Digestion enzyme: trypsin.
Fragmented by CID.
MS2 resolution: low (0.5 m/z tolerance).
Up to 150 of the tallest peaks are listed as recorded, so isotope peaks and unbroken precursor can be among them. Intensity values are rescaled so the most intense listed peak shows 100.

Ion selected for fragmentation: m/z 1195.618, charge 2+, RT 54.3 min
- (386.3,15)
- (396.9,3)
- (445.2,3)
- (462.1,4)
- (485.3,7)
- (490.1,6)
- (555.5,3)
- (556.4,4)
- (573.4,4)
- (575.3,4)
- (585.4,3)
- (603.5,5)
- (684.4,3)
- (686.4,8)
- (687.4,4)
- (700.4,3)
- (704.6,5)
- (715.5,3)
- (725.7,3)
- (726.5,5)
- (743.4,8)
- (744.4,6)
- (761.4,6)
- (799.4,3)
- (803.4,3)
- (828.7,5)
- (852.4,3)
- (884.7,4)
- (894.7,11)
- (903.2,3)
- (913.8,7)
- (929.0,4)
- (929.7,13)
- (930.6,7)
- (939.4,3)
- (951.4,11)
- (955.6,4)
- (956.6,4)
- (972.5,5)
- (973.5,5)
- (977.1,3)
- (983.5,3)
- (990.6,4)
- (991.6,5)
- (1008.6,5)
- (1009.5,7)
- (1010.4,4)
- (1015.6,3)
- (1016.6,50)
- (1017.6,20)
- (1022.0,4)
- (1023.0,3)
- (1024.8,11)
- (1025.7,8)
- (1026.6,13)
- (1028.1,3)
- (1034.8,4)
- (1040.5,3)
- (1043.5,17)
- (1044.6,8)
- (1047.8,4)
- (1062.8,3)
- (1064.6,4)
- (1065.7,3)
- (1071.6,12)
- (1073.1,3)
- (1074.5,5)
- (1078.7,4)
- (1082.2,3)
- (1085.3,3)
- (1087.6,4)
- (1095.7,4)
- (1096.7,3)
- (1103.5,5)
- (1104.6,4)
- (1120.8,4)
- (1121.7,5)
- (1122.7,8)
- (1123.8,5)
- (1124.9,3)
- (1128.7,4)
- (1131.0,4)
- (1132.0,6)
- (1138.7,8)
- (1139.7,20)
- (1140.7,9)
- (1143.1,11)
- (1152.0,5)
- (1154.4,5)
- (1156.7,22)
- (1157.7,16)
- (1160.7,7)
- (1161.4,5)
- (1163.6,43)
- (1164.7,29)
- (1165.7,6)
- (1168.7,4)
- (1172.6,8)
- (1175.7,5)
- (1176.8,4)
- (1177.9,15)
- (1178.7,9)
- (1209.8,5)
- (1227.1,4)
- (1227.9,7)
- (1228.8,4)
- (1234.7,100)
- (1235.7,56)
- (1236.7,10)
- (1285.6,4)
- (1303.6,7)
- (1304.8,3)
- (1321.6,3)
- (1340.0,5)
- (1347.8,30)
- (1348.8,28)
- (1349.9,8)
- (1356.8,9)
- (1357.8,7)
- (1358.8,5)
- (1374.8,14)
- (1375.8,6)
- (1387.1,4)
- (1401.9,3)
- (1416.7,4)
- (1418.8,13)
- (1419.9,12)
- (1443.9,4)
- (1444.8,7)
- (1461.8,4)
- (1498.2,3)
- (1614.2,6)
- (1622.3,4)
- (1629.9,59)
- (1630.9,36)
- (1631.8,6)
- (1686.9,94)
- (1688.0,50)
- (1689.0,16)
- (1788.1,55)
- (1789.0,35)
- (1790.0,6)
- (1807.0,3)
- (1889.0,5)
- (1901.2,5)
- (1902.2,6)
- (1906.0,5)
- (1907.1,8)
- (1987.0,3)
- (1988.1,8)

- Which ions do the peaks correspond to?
  386.3 y4, 485.3 y5 +V, 929.7 y9, 1016.6 y10 +S, 1163.6 y11 +F, 1234.7 y12 +A, 1347.8 y13 +I, 1418.8 y14 +A, 1629.9 y16 +PN, 1686.9 y17 +G, 1788.1 y18 +T, 894.7 y18 2+, 951.4 y19 2+ +L, 1024.8 y20 2+ +F, 603.5 b5, 704.6 b6 +T, 761.4 b7 +G, 972.5 b9 +PN, 1043.5 b10 +A, 1156.7 b11 +I, 1374.8 b13 +AF, 1461.8 b14 +S, 1807.0 b17 +TED, 1906.0 b18 +V, 585.4 b5-H2O, 686.4 b6-H2O, 743.4 b7-H2O, 955.6 b9-NH3, 1026.6 b10-NH3, 1138.7 b11-H2O, 1356.8 b13-H2O, 1443.9 b14-H2O, 1444.8 b14-NH3, 1889.0 b18-NH3, 1987.0 b19-H2O, 1988.1 b19-NH3, 575.3 a5, 1128.7 a11, 930.6 y9 isotope, 1017.6 y10 isotope, 1044.6 b10 isotope, 1157.7 b11 isotope, 1164.7 y11 isotope, 1235.7 y12 isotope, 1348.8 y13 isotope, 1375.8 b13 isotope, 1419.9 y14 isotope, 1630.9 y16 isotope, 1688.0 y17 isotope, 1789.0 y18 isotope

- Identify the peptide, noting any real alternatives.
  LNDFLTGPNAIAFSTEDVVAPAK, probability 99%

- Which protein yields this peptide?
  Large ribosomal subunit protein uL10 (rplJ, P42923), residues 72 to 94.

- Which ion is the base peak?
  For m/z 1234.7, the assignment is y12: the last 12 residues (AFSTEDVVAPAK), charge 1+.